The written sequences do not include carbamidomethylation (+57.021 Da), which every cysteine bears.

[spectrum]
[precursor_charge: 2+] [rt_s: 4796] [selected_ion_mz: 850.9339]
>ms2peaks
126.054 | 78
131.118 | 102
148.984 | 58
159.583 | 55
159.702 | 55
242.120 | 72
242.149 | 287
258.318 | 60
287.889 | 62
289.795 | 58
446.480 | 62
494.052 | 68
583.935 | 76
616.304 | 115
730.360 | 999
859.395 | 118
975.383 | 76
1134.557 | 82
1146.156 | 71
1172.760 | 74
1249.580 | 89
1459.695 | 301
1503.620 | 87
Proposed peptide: LQPLDFKENPEQSR, probability 90%
Mods: none | Elemental formula: C74H117N21O25 | Calculated mass: 1699.8529 Da | Intensity explained: 64% | Protein's organism: Mus musculus | Neutral mass: 1699.853 Da
Assigned peaks:
b2: 242.149
y5: 616.304
y6: 730.360
y7: 859.395
y9: 1134.557
y10: 1249.580
y12: 1459.695

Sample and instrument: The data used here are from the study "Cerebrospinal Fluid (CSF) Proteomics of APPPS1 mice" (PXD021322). This one is from Mus musculus. Sample conditions: material: cerebrospinal fluid; time: adult. The proteins underwent trypsin digestion. Instrument: Q Exactive, HCD.